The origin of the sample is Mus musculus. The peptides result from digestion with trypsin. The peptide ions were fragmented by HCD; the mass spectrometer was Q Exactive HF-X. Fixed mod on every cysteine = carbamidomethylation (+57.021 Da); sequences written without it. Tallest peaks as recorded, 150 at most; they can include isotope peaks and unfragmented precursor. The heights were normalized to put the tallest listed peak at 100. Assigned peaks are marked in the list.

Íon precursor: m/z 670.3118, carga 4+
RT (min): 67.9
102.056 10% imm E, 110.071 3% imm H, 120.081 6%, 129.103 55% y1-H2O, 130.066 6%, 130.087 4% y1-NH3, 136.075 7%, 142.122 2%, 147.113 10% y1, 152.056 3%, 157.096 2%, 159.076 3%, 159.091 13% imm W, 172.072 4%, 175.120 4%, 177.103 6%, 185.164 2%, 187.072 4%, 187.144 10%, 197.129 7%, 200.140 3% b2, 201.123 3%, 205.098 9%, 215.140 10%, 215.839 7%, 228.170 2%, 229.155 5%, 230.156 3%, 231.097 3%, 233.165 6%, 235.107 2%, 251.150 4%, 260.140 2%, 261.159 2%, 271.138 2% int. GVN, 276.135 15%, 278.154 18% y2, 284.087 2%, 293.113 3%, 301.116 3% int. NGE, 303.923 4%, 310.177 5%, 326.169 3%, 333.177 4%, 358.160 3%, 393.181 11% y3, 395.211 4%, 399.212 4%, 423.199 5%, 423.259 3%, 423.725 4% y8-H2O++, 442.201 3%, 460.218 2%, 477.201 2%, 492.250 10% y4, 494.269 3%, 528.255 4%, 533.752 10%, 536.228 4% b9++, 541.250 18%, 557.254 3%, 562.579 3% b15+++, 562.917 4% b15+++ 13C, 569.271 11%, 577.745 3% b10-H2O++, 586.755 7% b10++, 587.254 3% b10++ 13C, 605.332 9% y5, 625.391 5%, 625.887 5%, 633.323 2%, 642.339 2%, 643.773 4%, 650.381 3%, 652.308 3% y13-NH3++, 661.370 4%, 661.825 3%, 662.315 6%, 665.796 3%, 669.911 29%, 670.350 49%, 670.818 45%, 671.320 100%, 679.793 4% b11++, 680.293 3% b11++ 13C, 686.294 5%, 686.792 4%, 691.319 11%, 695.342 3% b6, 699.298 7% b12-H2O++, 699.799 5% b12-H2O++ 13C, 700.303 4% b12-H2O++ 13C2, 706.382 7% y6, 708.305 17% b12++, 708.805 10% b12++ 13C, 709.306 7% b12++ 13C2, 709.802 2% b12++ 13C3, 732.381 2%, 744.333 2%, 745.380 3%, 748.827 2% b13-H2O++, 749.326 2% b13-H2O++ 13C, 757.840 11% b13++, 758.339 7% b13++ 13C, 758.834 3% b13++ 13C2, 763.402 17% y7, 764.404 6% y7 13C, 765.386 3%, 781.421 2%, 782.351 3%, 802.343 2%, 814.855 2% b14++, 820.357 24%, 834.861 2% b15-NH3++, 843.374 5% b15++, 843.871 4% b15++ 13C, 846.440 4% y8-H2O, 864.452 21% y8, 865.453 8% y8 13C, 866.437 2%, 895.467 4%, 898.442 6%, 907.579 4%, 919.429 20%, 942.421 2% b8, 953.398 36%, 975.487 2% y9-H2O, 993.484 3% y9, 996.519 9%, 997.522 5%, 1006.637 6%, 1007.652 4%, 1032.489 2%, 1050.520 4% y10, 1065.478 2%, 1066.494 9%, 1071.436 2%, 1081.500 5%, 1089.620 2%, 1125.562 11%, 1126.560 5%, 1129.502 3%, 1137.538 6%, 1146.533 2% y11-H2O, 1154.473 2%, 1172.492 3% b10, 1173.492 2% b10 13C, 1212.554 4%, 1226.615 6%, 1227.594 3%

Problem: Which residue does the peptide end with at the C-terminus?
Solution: K (lysine).

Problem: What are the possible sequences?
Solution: AKHTQESCETWGVNGETGTLVDMK
Assignment confidence: secure
Runners-up: none found

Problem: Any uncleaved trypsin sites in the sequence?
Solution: Missed sites: 1, after K2.

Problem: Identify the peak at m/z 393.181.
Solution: The peak at m/z 393.181 is the ion y3, which here means the last 3 residues (DMK), charge 1+.